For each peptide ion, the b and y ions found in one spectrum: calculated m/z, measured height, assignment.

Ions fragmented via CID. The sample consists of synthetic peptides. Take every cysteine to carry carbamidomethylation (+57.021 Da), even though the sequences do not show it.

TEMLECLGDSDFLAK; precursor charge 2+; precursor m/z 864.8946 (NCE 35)
1627.734 : 0.01 "y14"
1582.676 : 0.10 "b14"
1511.639 : 0.12 "b13"
1498.692 : 0.05 "y13"
1398.555 : 0.07 "b12"
1367.651 : 0.16 "y12"
1254.567 : 0.42 "y11"
1251.487 : 0.07 "b11"
1136.460 : 0.04 "b10"
1125.525 : 0.61 "y10"
1049.428 : 0.11 "b9"
965.494 : 0.28 "y9"
934.401 : 0.09 "b8"
877.379 : 0.11 "b7"
852.410 : 1.00 "y8"
814.371 : 0.01 "y14++"
795.388 : 0.25 "y7"
764.295 : 0.13 "b6"
749.849 : 0.41 "y13++"
684.329 : 0.03 "y12++"
680.361 : 0.17 "y6"
627.787 : 0.01 "y11++"
604.265 : 0.12 "b5"
593.329 : 0.09 "y5"
563.266 : 0.01 "y10++"
483.251 : 0.01 "y9++"
478.302 : 0.08 "y4"
475.222 : 0.09 "b4"
398.198 : 0.01 "y7++"
362.138 : 0.12 "b3"
331.234 : 0.06 "y3"

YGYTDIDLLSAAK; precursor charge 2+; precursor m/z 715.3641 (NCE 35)
1283.615 : 0.05 "b12"
1266.658 : 0.15 "y12"
1212.578 : 0.02 "b11"
1209.636 : 0.17 "y11"
1141.541 : 0.05 "b10"
1054.509 : 0.21 "b9"
1046.573 : 1.00 "y10"
945.525 : 0.91 "y9"
941.425 : 0.09 "b8"
830.498 : 0.57 "y8"
828.341 : 0.09 "b7"
717.414 : 0.02 "y7"
605.322 : 0.31 "y11++"
602.387 : 0.24 "y6"
600.230 : 0.27 "b5"
523.790 : 0.01 "y10++"
489.303 : 0.19 "y5"
485.203 : 0.13 "b4"
473.266 : 0.01 "y9++"
384.155 : 0.17 "b3"
376.219 : 0.36 "y4"
359.211 : 0.01 "y7++"
289.187 : 0.07 "y3"
221.092 : 0.05 "b2"
218.150 : 0.02 "y2"

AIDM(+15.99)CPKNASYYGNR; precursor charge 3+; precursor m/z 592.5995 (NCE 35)
1267.545 : 0.01 "b11"
1169.570 : 0.01 "y10"
1104.481 : 0.02 "b10"
1072.517 : 0.01 "y9"
1017.449 : 0.01 "b9"
946.412 : 0.01 "b8"
944.422 : 0.01 "y8"
852.877 : 0.02 "y14++"
832.369 : 0.02 "b7"
830.379 : 0.01 "y7"
796.335 : 1.00 "y13++"
759.342 : 0.12 "y6"
744.318 : 0.01 "b13++"
738.822 : 0.07 "y12++"
715.808 : 0.08 "b12++"
704.274 : 0.01 "b6"
672.310 : 0.13 "y5"
665.304 : 0.05 "y11++"
634.276 : 0.08 "b11++"
607.221 : 0.03 "b5"
585.289 : 0.04 "y10++"
552.744 : 0.10 "b10++"
536.762 : 0.01 "y9++"
509.247 : 0.29 "y4"
509.228 : 0.29 "b9++"
473.710 : 0.02 "b8++"
472.715 : 0.01 "y8++"
447.191 : 0.01 "b4"
416.688 : 0.01 "b7++"
415.693 : 0.01 "y7++"
380.175 : 0.01 "y6++"
346.183 : 0.10 "y3"
336.659 : 0.04 "y5++"
300.155 : 0.01 "b3"
289.162 : 0.01 "y2"
255.127 : 0.01 "y4++"
185.128 : 0.03 "b2"
175.119 : 0.01 "y1"

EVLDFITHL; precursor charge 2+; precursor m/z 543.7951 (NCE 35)
957.540 : 0.01 "y8"
955.488 : 0.03 "b8"
858.472 : 0.35 "y7"
818.429 : 0.02 "b7"
745.388 : 0.47 "y6"
717.382 : 0.03 "b6"
630.361 : 0.61 "y5"
604.298 : 0.04 "b5"
483.293 : 1.00 "y4"
479.274 : 0.01 "y8++"
478.248 : 0.18 "b8++"
457.229 : 0.04 "b4"
429.740 : 0.36 "y7++"
373.198 : 0.01 "y6++"
370.208 : 0.68 "y3"
342.202 : 0.04 "b3"
315.684 : 0.01 "y5++"
269.161 : 0.15 "y2"
229.118 : 0.21 "b2"

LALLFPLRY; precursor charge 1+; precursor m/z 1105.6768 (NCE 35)
992.593 : 0.06 "y8"
924.603 : 1.00 "b8"
921.556 : 0.10 "y7"
808.472 : 0.14 "y6"
768.502 : 0.03 "b7"
695.388 : 0.19 "y5"
655.418 : 0.06 "b6"
558.365 : 0.11 "b5"
548.319 : 0.33 "y4"
451.266 : 0.03 "y3"
411.297 : 0.05 "b4"
338.182 : 0.03 "y2"

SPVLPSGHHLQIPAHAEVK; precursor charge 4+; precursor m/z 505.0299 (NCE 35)
1242.695 : 0.01 "y11"
1153.611 : 0.01 "b11"
1105.636 : 0.01 "y10"
992.552 : 0.02 "y9"
965.536 : 0.01 "y18++"
917.010 : 0.01 "y17++"
912.469 : 0.01 "b9"
867.476 : 0.01 "y16++"
864.494 : 0.03 "y8"
810.934 : 0.62 "y15++"
775.410 : 0.02 "b8"
762.408 : 0.09 "y14++"
751.410 : 0.32 "y7"
718.891 : 0.06 "y13++"
717.896 : 0.04 "b14++"
690.381 : 0.01 "y12++"
682.378 : 0.01 "b13++"
654.357 : 0.02 "y6"
644.027 : 0.08 "y18+++"
638.351 : 0.01 "b7"
633.851 : 0.10 "b12++"
624.336 : 0.08 "b18+++"
621.851 : 0.09 "y11++"
591.313 : 1.00 "b17+++"
583.320 : 0.05 "y5"
581.329 : 0.01 "b6"
577.309 : 0.09 "b11++"
553.322 : 0.11 "y10++"
548.299 : 0.03 "b16+++"
524.620 : 0.06 "b15+++"
513.280 : 0.01 "b10++"
496.780 : 0.07 "y9++"
494.297 : 0.03 "b5"
478.933 : 0.05 "b14+++"
460.590 : 0.02 "y12+++"
456.738 : 0.06 "b9++"
455.254 : 0.02 "b13+++"
446.261 : 0.06 "y4"
432.751 : 0.02 "y8++"
422.903 : 0.02 "b12+++"
414.903 : 0.06 "y11+++"
397.245 : 0.56 "b4"
388.208 : 0.04 "b8++"
385.209 : 0.03 "b11+++"
376.208 : 0.15 "y7++"
375.224 : 0.02 "y3"
369.217 : 0.19 "y10+++"
342.522 : 0.01 "b10+++"
327.682 : 0.01 "y6++"
292.164 : 0.03 "y5++"
284.160 : 0.43 "b3"
251.141 : 0.01 "y7+++"
246.181 : 0.36 "y2"
223.634 : 0.01 "y4++"
195.111 : 0.01 "y5+++"
185.092 : 0.24 "b2"
147.113 : 0.01 "y1"

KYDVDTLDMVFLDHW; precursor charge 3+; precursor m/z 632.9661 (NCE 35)
1555.735 : 0.01 "b13"
1391.630 : 0.01 "y11"
1327.624 : 0.01 "b11"
1276.603 : 0.01 "y10"
1180.555 : 0.06 "b10"
1175.555 : 0.01 "y9"
1081.487 : 0.15 "b9"
1062.471 : 0.03 "y8"
950.447 : 0.09 "b8"
947.444 : 0.02 "y7"
884.898 : 0.01 "y14++"
846.901 : 1.00 "b14++"
835.420 : 0.04 "b7"
816.404 : 0.09 "y6"
803.366 : 0.02 "y13++"
778.371 : 0.10 "b13++"
722.336 : 0.06 "b6"
720.858 : 0.24 "b12++"
717.336 : 0.64 "y5"
696.319 : 0.01 "y11++"
664.316 : 0.19 "b11++"
638.805 : 0.01 "y10++"
621.288 : 0.03 "b5"
590.781 : 0.31 "b10++"
588.281 : 0.01 "y9++"
570.267 : 0.22 "y4"
541.247 : 0.14 "b9++"
531.739 : 0.02 "y8++"
506.261 : 0.04 "b4"
475.727 : 0.03 "b8++"
474.226 : 0.03 "y7++"
457.183 : 0.20 "y3"
418.213 : 0.01 "b7++"
408.706 : 0.05 "y6++"
407.193 : 0.01 "b3"
359.171 : 0.09 "y5++"
342.156 : 0.03 "y2"
311.148 : 0.01 "b5++"
292.166 : 0.01 "b2"
285.637 : 0.01 "y4++"
229.095 : 0.01 "y3++"
205.097 : 0.05 "y1"

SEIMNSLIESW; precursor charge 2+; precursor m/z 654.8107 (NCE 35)
1221.582 : 0.01 "y10"
1104.524 : 0.65 "b10"
1092.539 : 0.05 "y9"
1017.492 : 0.57 "b9"
979.455 : 0.18 "y8"
888.450 : 1.00 "b8"
848.415 : 0.51 "y7"
775.365 : 0.49 "b7"
734.372 : 0.45 "y6"
662.281 : 0.05 "b6"
647.340 : 0.18 "y5"
575.249 : 0.68 "b5"
534.256 : 0.99 "y4"
461.206 : 0.26 "b4"
421.172 : 0.66 "y3"
330.166 : 0.32 "b3"
292.129 : 0.33 "y2"
217.082 : 0.04 "b2"
205.097 : 0.66 "y1"

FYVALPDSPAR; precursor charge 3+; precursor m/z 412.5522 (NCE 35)
806.408 : 0.01 "b7"
642.321 : 0.37 "y6"
594.329 : 0.95 "b5"
545.268 : 0.16 "y5"
481.245 : 0.30 "b4"
463.259 : 0.33 "y9++"
430.241 : 0.11 "y4"
410.207 : 0.03 "b3"
378.206 : 0.06 "y7++"
343.209 : 0.11 "y3"
321.664 : 0.28 "y6++"
311.139 : 1.00 "b2"
273.138 : 0.01 "y5++"
246.156 : 0.05 "y2"
175.119 : 0.10 "y1"
172.108 : 0.01 "y3++"

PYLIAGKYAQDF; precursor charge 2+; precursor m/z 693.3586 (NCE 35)
1288.657 : 0.03 "y11"
1220.631 : 0.03 "b11"
1125.594 : 0.33 "y10"
1105.604 : 0.27 "b10"
1012.510 : 0.48 "y9"
977.545 : 0.20 "b9"
906.508 : 0.11 "b8"
899.426 : 0.99 "y8"
828.389 : 0.95 "y7"
771.367 : 0.09 "y6"
743.445 : 0.12 "b7"
643.272 : 0.10 "y5"
615.350 : 0.09 "b6"
610.819 : 1.00 "b11++"
563.301 : 0.01 "y10++"
558.329 : 0.49 "b5"
553.306 : 0.07 "b10++"
489.276 : 0.03 "b9++"
487.292 : 0.36 "b4"
480.209 : 0.03 "y4"
453.758 : 0.01 "b8++"
450.217 : 0.01 "y8++"
409.172 : 0.06 "y3"
386.187 : 0.01 "y6++"
374.207 : 0.69 "b3"
372.226 : 0.01 "b7++"
281.113 : 0.11 "y2"
261.123 : 0.36 "b2"

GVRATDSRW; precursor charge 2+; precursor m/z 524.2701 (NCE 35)
891.443 : 0.01 "y7"
843.443 : 0.01 "b8"
735.342 : 0.05 "y6"
687.342 : 0.02 "b7"
664.305 : 0.02 "y5"
600.310 : 1.00 "b6"
563.257 : 0.01 "y4"
495.759 : 0.02 "y8++"
485.283 : 0.02 "b5"
448.230 : 0.83 "y3"
446.225 : 0.01 "y7++"
422.225 : 0.12 "b8++"
384.235 : 0.01 "b4"
368.175 : 0.01 "y6++"
361.198 : 0.01 "y2"
344.175 : 0.01 "b7++"
313.198 : 0.02 "b3"
282.132 : 0.01 "y4++"
243.145 : 0.01 "b5++"
205.097 : 0.02 "y1"
157.097 : 0.01 "b2"

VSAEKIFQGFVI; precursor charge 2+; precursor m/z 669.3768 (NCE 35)
1238.678 : 0.01 "y11"
1206.652 : 0.04 "b11"
1151.646 : 0.03 "y10"
1107.583 : 0.49 "b10"
1080.609 : 0.04 "y9"
960.515 : 0.04 "b9"
951.566 : 0.05 "y8"
903.493 : 0.48 "b8"
823.471 : 0.06 "y7"
775.435 : 0.20 "b7"
710.387 : 0.11 "y6"
628.366 : 0.26 "b6"
619.843 : 0.03 "y11++"
603.830 : 1.00 "b11++"
576.327 : 0.07 "y10++"
563.319 : 0.14 "y5"
554.295 : 0.60 "b10++"
540.808 : 0.08 "y9++"
515.282 : 0.11 "b5"
480.761 : 0.02 "b9++"
476.287 : 0.01 "y8++"
452.250 : 0.02 "b8++"
435.260 : 0.11 "y4"
388.221 : 0.01 "b7++"
387.187 : 0.06 "b4"
378.239 : 0.01 "y3"
314.687 : 0.01 "b6++"
258.145 : 0.01 "b3"
231.170 : 0.14 "y2"

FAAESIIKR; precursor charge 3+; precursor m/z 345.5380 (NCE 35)
745.457 : 0.01 "y6"
619.309 : 0.01 "b6"
616.414 : 0.01 "y5"
529.382 : 0.01 "y4"
506.225 : 0.01 "b5"
444.269 : 0.32 "y8++"
419.193 : 0.01 "b4"
416.298 : 0.01 "y3"
408.751 : 1.00 "y7++"
373.232 : 0.03 "y6++"
308.711 : 0.06 "y5++"
303.214 : 0.01 "y2"
290.150 : 0.01 "b3"
265.195 : 0.01 "y4++"
219.113 : 0.14 "b2"
208.653 : 0.01 "y3++"
175.119 : 0.01 "y1"
152.111 : 0.01 "y2++"